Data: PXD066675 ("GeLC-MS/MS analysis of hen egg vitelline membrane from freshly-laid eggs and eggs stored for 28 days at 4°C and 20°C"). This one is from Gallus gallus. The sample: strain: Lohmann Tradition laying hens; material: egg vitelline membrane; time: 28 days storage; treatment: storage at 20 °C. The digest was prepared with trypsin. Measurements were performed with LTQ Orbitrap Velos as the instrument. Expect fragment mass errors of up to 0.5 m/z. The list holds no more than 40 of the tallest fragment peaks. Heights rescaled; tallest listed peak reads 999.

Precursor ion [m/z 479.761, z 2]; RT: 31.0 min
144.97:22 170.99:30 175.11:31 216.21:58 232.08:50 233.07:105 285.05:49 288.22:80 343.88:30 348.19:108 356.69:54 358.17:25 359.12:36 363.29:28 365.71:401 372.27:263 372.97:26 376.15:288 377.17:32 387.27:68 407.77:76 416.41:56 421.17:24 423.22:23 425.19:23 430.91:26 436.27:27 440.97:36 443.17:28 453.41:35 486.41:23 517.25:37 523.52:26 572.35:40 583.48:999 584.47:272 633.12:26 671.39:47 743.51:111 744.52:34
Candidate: SGAC(+57.02)PVVLR 0.99
Bonds covered: 8 of 8; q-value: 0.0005; Organism: Gallus gallus; Neutral mass: 957.507 Da
Fragment assignments:
| m/z | ion |
|---|---|
| 175.11 | y1 |
| 288.22 | y2 |
| 387.27 | y3 |
| 486.41 | y4 |
| 583.48 | y5 |
| 743.51 | y6 |
| 372.27 | y6²⁺ |
| 407.77 | y7²⁺ |
| 436.27 | y8²⁺ |
| 216.21 | b3 |
| 376.15 | b4 |
| 572.35 | b6 |
| 671.39 | b7 |
| 358.17 | b4-H2O |
| 348.19 | a4 |
| 377.17 | b4 isotope |
| 584.47 | y5 isotope |
| 744.52 | y6 isotope |